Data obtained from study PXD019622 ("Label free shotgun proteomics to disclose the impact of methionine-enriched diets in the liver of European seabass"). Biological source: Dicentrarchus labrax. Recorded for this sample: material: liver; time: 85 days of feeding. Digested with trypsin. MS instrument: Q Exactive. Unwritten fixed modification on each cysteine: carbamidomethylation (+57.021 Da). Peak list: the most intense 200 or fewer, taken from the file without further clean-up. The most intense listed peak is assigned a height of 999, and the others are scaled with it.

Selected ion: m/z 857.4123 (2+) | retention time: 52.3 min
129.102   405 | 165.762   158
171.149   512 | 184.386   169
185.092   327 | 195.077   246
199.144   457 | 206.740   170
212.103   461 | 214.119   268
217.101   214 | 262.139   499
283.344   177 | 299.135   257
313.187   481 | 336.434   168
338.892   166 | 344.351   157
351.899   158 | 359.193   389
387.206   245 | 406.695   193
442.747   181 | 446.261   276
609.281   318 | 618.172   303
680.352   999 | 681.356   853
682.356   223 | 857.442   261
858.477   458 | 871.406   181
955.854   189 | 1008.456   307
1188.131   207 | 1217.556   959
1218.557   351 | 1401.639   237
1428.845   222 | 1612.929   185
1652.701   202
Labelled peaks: 262.139 y2+, 446.261 y4+, 1217.556 y11+, 609.281 y11++, 1401.639 y13+, 199.144 b2+, 313.187 b3+, 129.102 y1-H2O+, 171.149 a2+, 299.135 NPS internal, 1218.557 y11+ 13C
Candidate sequences:
1. VVNPSPDDEDTVAIDK	90%
Modifications: none; Molecular formula: C72H116N18O30; Calculated monoisotopic mass: 1712.8105 Da; Explained intensity: 36%; Stretches of unproven order: P4-S5, P6-V12, A13-I14, D15-K16